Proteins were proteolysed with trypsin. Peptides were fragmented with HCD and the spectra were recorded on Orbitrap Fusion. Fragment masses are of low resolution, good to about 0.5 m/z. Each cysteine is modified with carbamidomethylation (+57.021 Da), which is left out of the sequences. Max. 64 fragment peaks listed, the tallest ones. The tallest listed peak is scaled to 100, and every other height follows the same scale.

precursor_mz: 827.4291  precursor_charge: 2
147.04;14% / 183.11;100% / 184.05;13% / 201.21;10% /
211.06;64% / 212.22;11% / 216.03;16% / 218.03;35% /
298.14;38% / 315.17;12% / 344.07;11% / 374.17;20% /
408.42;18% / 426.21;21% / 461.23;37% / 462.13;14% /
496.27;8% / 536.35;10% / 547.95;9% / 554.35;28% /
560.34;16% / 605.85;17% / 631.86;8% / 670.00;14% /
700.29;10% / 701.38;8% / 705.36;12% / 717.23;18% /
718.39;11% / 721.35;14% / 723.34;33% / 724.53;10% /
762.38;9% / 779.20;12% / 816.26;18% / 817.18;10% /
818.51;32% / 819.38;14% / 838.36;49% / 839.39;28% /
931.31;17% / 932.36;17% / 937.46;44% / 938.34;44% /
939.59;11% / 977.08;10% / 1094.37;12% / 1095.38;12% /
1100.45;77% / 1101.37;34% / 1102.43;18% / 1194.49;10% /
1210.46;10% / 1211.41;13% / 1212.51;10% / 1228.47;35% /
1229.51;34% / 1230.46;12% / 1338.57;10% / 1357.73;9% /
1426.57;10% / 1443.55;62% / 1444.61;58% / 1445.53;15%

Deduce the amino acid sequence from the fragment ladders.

The precursor m/z of 827.4291 at charge 2+ translates to a neutral mass of 1652.844 Da.

y ions in order from the C-terminus, measured from water plus a proton (19.018):
y1 147.04: +128.02 = K/Q
y2 218.03: +70.99 = A
y ion 374.17: +156.14 = a gap (could be R, or G + V, in either order)
y ion 461.23: +87.06 = S
y ion 560.34: +99.11 = V
y ion 723.34: +163.00 = Y
y ion 838.36: +115.02 = D
y ion 937.46: +99.10 = V
y ion 1100.45: +162.99 = Y
y ion 1228.47: +128.02 = K/Q
y ion 1443.55: +215.08 = a gap (could be K/Q + S, or N + T, in either order)
Subtracting the last y ion from MH+: 210.30 = a gap (could be L/I + P, in either order)

The b ions, taken from the N-terminus, build up from a proton (1.007):
b2 211.06: +210.05 = a gap (could be L/I + P, in either order)
b3 298.14: +87.08 = S
b4 426.21: +128.07 = K/Q
b5 554.35: +128.14 = K/Q
b6 717.23: +162.88 = Y
b7 816.26: +99.03 = V
b8 931.31: +115.05 = D
b9 1094.37: +163.06 = Y

So far the sequence reads [210.05 Da]S(K/Q)(K/Q)YVDYVS[156.14 Da]A(K/Q), with masses in place of the unread parts.

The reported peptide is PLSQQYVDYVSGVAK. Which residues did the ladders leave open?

- PL: calculated 210.137, observed 210.05
- GV: calculated 156.090, observed 156.14
Whole peptide: calculated 1652.841 Da, measured 1652.844.

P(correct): 99%
Annotated peaks:
183.11 a2
1100.45 y10
211.06 b2
1443.55 y13
1444.61 y13 13C
838.36 y8
937.46 y9
298.14 b3
461.23 y5
218.03 y2
1228.47 y11
1101.37 y10 13C
723.34 y7
818.51 precursor-H2O++
554.35 b5
839.39 y8 13C
426.21 b4
374.17 y4
816.26 b7
717.23 b6
931.31 b8
605.85 y11-H2O++
560.34 y6
147.04 y1
462.13 y5 13C
1094.37 b9
705.36 y7-H2O
718.39 b6 13C
536.35 b5-H2O
724.53 y7 13C
1338.57 y12-H2O
700.29 b6-NH3
817.18 b7 13C
1426.57 y13-NH3